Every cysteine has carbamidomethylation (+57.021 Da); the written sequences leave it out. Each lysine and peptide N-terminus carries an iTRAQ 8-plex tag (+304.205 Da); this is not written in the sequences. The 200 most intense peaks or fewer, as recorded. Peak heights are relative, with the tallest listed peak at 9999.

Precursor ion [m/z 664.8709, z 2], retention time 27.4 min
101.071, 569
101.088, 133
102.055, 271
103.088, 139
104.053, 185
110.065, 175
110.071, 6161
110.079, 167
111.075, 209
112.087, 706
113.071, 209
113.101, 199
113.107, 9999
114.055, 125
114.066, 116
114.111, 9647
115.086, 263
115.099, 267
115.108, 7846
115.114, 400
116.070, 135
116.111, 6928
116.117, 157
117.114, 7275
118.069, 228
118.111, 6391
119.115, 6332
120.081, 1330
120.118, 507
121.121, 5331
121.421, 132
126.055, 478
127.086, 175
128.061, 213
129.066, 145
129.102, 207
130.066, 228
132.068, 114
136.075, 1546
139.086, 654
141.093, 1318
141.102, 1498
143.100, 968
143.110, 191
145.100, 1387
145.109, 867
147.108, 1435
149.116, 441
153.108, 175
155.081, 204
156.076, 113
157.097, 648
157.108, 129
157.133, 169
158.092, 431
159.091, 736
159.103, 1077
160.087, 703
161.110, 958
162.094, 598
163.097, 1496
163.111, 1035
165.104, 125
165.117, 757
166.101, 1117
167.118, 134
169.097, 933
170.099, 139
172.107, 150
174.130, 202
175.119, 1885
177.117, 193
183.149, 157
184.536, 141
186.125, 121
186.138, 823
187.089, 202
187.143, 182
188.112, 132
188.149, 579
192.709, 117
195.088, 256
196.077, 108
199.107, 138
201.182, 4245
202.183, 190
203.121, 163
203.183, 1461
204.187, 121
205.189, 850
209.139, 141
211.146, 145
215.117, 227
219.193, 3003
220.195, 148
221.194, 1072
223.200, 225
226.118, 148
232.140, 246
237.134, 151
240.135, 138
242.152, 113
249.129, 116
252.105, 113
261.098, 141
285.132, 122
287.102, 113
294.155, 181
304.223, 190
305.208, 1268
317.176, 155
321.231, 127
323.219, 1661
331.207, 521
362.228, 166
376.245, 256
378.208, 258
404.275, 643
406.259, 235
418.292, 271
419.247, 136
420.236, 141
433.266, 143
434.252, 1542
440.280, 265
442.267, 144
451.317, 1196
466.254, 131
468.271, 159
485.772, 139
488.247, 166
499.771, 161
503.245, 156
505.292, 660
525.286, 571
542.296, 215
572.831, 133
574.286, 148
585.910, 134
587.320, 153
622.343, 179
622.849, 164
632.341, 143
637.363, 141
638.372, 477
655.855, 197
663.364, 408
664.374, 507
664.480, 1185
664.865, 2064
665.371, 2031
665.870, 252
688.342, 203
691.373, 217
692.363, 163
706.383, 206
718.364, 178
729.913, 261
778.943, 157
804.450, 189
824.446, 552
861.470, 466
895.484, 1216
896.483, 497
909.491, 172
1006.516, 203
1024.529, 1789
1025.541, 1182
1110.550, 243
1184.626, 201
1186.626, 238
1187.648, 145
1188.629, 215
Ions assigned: y1 +R = 175.119, y2 +G = 232.140, y3 +V = 331.207, y4 +H = 468.271, y5 +G = 525.286, y6 +I = 638.372, y7 +W = 824.446, y8 +A = 895.484, b1 +E = 434.252, b2 +A = 505.292, b3 +W = 691.373, b4 +I = 804.450, b5 +G = 861.470, b6 2+ +H = 499.771, y1-H2O = 157.108, y1-NH3 = 158.092, y2-NH3 = 215.117, a1 = 406.259, precursor-H2O 2+ = 655.855, precursor 2+ = 664.865, GHV internal = 294.155, imm E = 102.055, imm H = 110.071, imm R-NH3 = 112.087, imm W = 159.091, reporter = 113.101, reporter = 113.107, reporter = 114.111, reporter = 115.108, reporter = 115.114, reporter = 116.111, reporter = 116.117, reporter = 117.114, reporter = 118.111, reporter = 119.115, reporter = 120.118, reporter = 121.121, imm H iso1 = 111.075, precursor 2+ iso1 = 665.371, precursor 2+ iso2 = 665.870, y8 iso1 = 896.483
Putative IDs: {"EAWIGHVGR": 0.99}
Modifications: only the fixed ones | Formula: C53[13C]7H93N18[15N]O15 | Precursor mass error: -2.4 ppm | Matched intensity: 59% | Bonds covered: 8 of 8 | Protein: PH domain-containing protein (PCOR1329_LOCUS71803, A0ABN9X386) | Location: 127-135 | Neutral mass: 1327.727 Da

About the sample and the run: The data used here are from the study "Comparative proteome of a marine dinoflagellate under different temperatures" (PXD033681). Origin (species): Prorocentrum donghaiense. The peptides result from digestion with trypsin. Acquisition: HCD on Q Exactive.